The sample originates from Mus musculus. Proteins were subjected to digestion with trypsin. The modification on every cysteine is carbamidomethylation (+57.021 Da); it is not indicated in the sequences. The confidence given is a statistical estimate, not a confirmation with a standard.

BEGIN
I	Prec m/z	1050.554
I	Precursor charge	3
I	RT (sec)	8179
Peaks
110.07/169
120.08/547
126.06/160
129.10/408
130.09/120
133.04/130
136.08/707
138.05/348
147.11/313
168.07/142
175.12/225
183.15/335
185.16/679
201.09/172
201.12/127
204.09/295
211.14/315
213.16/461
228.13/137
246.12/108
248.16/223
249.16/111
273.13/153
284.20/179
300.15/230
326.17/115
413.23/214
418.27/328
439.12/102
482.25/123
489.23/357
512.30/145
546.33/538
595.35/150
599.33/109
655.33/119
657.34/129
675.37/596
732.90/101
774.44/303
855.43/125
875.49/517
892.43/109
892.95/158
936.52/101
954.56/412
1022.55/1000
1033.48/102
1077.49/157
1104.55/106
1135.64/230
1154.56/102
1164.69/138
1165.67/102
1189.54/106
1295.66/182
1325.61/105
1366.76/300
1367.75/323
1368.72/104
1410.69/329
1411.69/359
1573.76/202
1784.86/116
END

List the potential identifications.
  LVAEVSLKNPLSDPLYDCIFTVEGAGLTK (very high)

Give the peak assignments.
120.08: imm F
129.10: y(1)-H2O
130.09: y(1)-NH3
133.04: imm C(cam)
136.08: imm Y
147.11: y(1)
183.15: int. PL-CO
185.16: a(2)
201.09: int. AE
201.12: y(4)-NH3 2+
211.14: int. PL
213.16: b(2)
248.16: y(2)
284.20: b(3)
300.15: int. VAE
413.23: b(4)
418.27: y(4)
546.33: y(6)
675.37: y(7)
774.44: y(8)
875.49: y(9)
954.56: b(9)
1022.55: y(10)
1135.64: y(11)
1164.69: b(11)
1295.66: y(12)
1366.76: b(13)
1367.75: b(13) 13C
1410.69: y(13)
1411.69: y(13) 13C
1573.76: y(14)

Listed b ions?
b2, b3, b4, b9, b11 and b13.